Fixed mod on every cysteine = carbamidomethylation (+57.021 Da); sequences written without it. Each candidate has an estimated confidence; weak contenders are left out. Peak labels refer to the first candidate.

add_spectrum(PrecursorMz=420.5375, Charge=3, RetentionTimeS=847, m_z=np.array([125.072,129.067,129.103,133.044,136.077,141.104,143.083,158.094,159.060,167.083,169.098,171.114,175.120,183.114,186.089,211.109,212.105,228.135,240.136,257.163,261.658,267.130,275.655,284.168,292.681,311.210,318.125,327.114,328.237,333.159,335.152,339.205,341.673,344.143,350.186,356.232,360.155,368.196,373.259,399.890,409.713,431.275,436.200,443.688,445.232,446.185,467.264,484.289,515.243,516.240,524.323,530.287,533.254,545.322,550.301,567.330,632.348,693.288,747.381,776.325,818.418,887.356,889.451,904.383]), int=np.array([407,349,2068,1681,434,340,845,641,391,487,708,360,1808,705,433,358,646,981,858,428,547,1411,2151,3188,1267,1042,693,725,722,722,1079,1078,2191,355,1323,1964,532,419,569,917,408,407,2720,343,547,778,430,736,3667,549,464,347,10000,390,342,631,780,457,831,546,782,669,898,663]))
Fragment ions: 175.120 (y1+) | 335.152 (y2+) | 436.200 (y3+) | 533.254 (y4+) | 267.130 (y4++) | 693.288 (y5+) | 776.325 (y6+) | 904.383 (y7+) | 257.163 (b3+) | 356.232 (b4+) | 484.289 (b5+) | 567.330 (b6+) | 284.168 (b6++) | 158.094 (y1-NH3+) | 318.125 (y2-NH3+) | 515.243 (y4-H2O+) | 887.356 (y7-NH3+) | 443.688 (y7-H2O++) | 169.098 (b2-NH3+) | 240.136 (b3-NH3+) | 339.205 (b4-NH3+) | 467.264 (b5-NH3+) | 550.301 (b6-NH3+) | 275.655 (b6-NH3++) | 328.237 (a4+) | 129.067 (int GA) | 171.114 (int AV) | 212.105 (int QT(-h2o)) | 228.135 (int VQ) | 133.044 (Imm-C(cam))
Best candidate: KGAVQT(-h2o)CPTCR
Reliability: highly likely
Modified residues: dehydration on T6 | Chemical formula: C50H86N18O16S2 | Precursor mass error: -0.3 ppm | Matched intensity: 63% | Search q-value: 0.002 | Protein: DnaJ homolog subfamily A member 1 (LOC113500490, A0A7E5W8U8) | Location: 150-160 | Organism: Trichoplusia ni | Neutral mass: 1258.591 Da | Order not shown by the fragments: K1-A3

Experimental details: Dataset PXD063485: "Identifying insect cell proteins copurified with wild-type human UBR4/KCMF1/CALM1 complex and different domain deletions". Taxon: Trichoplusia ni. Conditions of this sample: strain: High Five cells; material: purified recombinant human UBR4/KCMF1/CALM1 complex with copurified insect proteins; extract: HisTrap affinity and size-exclusion purification. The sample was digested using trypsin. The instrument in this experiment was Orbitrap Exploris 480; ions were fragmented by HCD.